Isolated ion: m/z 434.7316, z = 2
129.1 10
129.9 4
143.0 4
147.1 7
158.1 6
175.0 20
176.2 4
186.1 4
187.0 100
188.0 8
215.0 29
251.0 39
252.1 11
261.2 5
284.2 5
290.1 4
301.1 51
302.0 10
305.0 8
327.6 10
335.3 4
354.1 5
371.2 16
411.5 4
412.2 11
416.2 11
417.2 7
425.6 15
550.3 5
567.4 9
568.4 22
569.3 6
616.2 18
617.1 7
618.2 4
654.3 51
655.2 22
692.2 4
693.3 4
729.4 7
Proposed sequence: TLSHEPGK - 99%
PTMs: none | Chemical formula: C37H61N11O13 | Error: +4.2 ppm | Bond coverage: 4 of 7
Fragment assignments: [(187.0, "a2"), (654.3, "y6"), (301.1, "y3"), (215.0, "b2"), (568.4, "b5"), (655.2, "y6+i"), (425.6, "prec-18^2"), (412.2, "y4-18"), (129.1, "y1-18"), (327.6, "y6^2"), (567.4, "y5"), (147.1, "y1"), (569.3, "b5+i"), (186.1, "y2-18")]

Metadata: Origin (species): Escherichia coli. Sample conditions: material: cells. The sample was digested using trypsin. MS/MS on LTQ Orbitrap Elite, fragmentation by CID. The fragment scans are low resolution (about ±0.5 m/z).